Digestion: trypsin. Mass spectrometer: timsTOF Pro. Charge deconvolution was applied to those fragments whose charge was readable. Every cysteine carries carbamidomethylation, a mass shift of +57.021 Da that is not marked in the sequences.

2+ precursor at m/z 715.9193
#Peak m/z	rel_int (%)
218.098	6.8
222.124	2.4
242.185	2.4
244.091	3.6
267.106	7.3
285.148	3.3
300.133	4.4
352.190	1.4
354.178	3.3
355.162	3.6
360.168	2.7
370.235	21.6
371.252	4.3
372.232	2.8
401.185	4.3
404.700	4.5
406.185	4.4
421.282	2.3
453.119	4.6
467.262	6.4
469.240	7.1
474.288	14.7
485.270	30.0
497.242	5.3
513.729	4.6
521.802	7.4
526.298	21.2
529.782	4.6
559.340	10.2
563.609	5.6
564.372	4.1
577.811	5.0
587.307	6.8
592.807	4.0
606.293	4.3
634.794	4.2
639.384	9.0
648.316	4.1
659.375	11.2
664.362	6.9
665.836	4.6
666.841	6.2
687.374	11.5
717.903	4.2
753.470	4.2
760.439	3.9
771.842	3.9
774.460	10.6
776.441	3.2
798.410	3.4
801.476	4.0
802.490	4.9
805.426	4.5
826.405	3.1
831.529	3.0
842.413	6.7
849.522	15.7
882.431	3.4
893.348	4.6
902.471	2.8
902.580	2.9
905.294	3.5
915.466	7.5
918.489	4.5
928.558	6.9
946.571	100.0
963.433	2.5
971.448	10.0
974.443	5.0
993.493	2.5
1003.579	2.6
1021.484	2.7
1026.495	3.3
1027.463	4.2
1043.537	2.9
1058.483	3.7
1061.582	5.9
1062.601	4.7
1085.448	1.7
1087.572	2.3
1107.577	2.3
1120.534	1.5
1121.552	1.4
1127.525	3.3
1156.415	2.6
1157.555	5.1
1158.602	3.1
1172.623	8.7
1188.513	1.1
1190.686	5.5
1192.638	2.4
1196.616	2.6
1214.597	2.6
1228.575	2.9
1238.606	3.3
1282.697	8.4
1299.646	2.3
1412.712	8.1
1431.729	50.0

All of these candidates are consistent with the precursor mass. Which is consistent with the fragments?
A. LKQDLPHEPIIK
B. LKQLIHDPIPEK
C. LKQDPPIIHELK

Candidate C. Looking at matched b and y ions, we get 6 for A, 3 for B and 9 for C.

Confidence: 0.99
Peak assignments: 242.19 -> b2, 421.28 -> internal PPII, 467.26 -> b4-H2O, 469.24 -> internal KQDP, 485.27 -> b4, 521.80 -> b9^2, 526.30 -> y4, 577.81 -> b10-NH3^2, 639.38 -> y5, 659.38 -> y11^2, 774.46 -> b7-H2O, 849.52 -> y7, 928.56 -> y8-H2O, 946.57 -> y8, 1061.58 -> y9, 1172.62 -> y10-NH3